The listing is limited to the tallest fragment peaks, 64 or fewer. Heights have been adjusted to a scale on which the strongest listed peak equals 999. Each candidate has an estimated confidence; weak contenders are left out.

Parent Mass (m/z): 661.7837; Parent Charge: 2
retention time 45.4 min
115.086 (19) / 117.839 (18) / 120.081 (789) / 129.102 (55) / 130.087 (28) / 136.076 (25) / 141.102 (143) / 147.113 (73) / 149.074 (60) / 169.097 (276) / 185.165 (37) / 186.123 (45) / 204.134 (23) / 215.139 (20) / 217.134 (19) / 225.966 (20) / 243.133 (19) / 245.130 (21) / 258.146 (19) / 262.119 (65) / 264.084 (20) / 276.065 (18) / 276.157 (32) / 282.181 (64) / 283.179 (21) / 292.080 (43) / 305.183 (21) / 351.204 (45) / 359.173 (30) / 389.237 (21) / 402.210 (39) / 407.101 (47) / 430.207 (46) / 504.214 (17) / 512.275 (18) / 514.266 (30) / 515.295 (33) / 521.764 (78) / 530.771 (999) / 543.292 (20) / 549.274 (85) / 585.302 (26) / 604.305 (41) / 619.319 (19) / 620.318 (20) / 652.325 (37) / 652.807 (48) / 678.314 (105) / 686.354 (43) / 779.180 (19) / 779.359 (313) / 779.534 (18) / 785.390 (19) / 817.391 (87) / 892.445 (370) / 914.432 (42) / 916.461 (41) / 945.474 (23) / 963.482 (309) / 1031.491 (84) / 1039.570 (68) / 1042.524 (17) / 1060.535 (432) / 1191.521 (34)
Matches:
* MC[Carbamidomethyl]DVMTAYFGK (confidence 99%)
Modifications: carbamidomethylation on C2
Calculated monoisotopic mass: 1321.5505 Da
Bonds covered: 10 of 10
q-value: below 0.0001
Residues whose order the peaks leave open: none
Labelled peaks:
m/z 120.081: immonium F
m/z 817.391: y7
m/z 1031.491: y9
m/z 147.113: y1
m/z 129.102: y1-H2O
m/z 407.101: b3
m/z 186.123: y2-H2O
m/z 351.204: y3
m/z 292.080: b2
m/z 686.354: y6
m/z 916.461: y8
m/z 1191.521: y10
m/z 514.266: y4
m/z 130.087: y1-NH3
m/z 585.302: y5
m/z 136.076: immonium Y
m/z 204.134: y2
m/z 264.084: a2
Probable co-eluting peptide: GGFPALTEC[Carbamidomethyl]LEK, charge 2, m/z 661.33; its peaks: b3 262.119, y2 276.157, b4 359.173, y3 389.237, b5 430.207, b6 543.292, y4 549.274, y5 678.314, y6 779.359, y7 892.445, y8 963.482, y9 1060.535

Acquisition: The origin of the sample is Scophthalmus maximus. The protease here was trypsin. The fragmentation method was HCD, and the measurements were made on Q Exactive HF.